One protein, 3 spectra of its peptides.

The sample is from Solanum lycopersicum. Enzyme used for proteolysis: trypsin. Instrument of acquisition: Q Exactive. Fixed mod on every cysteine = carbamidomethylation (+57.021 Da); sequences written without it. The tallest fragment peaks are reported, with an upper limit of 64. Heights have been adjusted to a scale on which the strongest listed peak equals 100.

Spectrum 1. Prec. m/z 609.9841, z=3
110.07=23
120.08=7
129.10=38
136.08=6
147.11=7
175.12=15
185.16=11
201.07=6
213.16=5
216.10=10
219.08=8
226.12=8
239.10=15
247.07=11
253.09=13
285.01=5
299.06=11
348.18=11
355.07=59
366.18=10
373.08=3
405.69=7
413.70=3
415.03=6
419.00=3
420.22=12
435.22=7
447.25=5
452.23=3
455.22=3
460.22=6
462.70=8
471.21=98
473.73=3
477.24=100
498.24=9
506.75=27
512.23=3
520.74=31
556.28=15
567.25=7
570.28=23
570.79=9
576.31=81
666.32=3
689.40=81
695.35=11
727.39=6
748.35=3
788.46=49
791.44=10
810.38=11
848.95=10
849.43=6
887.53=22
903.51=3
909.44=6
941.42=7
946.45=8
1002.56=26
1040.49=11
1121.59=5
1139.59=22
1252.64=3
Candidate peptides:
1. MDKNSIHDVVLVGGSTR (very strong)
Peak labels: 110.07 = immonium H, 175.12 = y1, 185.16 = internal VL-CO, 213.16 = internal VL, 219.08 = a2, 247.07 = b2, 253.09 = internal HD, 366.18 = internal IHD, 413.70 = b7(2+), 420.22 = y4, 460.22 = y5-NH3, 462.70 = b8-NH3(2+), 471.21 = b8(2+), 477.24 = y5, 512.23 = b9-NH3(2+), 520.74 = b9(2+), 570.28 = b10(2+), 576.31 = y6, 689.40 = y7, 727.39 = y14(2+), 788.46 = y8, 791.44 = y15(2+), 848.95 = y16(2+), 887.53 = y9, 941.42 = b8, 1002.56 = y10, 1040.49 = b9, 1252.64 = b11

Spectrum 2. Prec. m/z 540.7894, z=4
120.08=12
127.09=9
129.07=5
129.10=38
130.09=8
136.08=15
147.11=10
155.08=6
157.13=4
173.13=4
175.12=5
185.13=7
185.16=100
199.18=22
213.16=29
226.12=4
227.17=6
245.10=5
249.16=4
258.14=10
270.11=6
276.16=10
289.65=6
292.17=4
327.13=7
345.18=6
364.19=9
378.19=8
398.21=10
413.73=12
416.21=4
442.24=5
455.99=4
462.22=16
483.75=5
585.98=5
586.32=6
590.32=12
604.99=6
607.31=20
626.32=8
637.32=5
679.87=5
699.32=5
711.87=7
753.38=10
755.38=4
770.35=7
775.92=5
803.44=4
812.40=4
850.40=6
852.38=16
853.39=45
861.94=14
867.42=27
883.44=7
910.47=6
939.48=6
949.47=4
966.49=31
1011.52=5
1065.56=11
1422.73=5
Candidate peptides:
1. VIAGPGDKPM(ox)IVVNYKGEEK (very strong)
Peak labels: 127.09 = internal GP-CO, 129.07 = internal AG, 129.10 = y1-H2O, 130.09 = y1-NH3, 136.08 = immonium Y, 147.11 = y1, 155.08 = internal GP, 157.13 = internal IA-CO, 185.13 = internal IA, 185.16 = a2, 213.16 = b2, 226.12 = internal AGP, 245.10 = internal PM(ox), 258.14 = y2-H2O, 270.11 = internal PGD, 276.16 = y2, 292.17 = internal YK, 327.13 = internal GPGD, 398.21 = internal PGDK, 462.22 = y4, 483.75 = y8(2+), 590.32 = y5, 607.31 = y16(3+), 626.32 = y17(3+), 679.87 = y12-CH4SO(2+), 711.87 = y12(2+), 753.38 = y6, 861.94 = y15(2+), 867.42 = y7, 910.47 = y16(2+), 949.47 = y8-NH3, 966.49 = y8, 1065.56 = y9, 1422.73 = y12

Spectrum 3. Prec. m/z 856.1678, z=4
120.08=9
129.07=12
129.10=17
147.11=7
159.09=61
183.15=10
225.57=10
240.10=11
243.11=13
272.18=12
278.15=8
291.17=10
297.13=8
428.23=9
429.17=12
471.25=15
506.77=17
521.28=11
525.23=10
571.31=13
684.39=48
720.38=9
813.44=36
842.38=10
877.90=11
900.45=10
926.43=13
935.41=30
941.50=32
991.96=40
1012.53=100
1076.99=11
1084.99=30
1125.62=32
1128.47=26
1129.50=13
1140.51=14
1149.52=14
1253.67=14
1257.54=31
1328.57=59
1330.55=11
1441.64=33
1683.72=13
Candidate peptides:
1. KIEEAIEQAIQWLDANQLAESDEFEDKMK (very strong)
Peak labels: 120.08 = immonium F, 129.10 = y1-H2O, 147.11 = y1, 159.09 = immonium W, 243.11 = internal NQ, 278.15 = y2, 429.17 = internal DANQ, 471.25 = b8(2+), 506.77 = b9(2+), 521.28 = y4, 571.31 = b5, 684.39 = b6, 720.38 = b12(2+), 813.44 = b7, 842.38 = y14(2+), 877.90 = y15(2+), 926.43 = y7, 935.41 = y16(2+), 941.50 = b8, 991.96 = y17(2+), 1012.53 = b9, 1084.99 = y18(2+), 1125.62 = b10, 1128.47 = y9, 1140.51 = y19-NH3(2+), 1253.67 = b11, 1257.54 = y10, 1328.57 = y11, 1441.64 = y12

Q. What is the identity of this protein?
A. Uncharacterized protein (LOC101247151, A0A3Q7HZV3).

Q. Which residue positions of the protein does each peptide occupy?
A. VIAGPGDKPMIVVNYKGEEK (97-116), MDKNSIHDVVLVGGSTR (332-348), KIEEAIEQAIQWLDANQLAESDEFEDKMK (575-603).

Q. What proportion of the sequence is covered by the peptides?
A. 10% coverage, from 66 of 649 residues.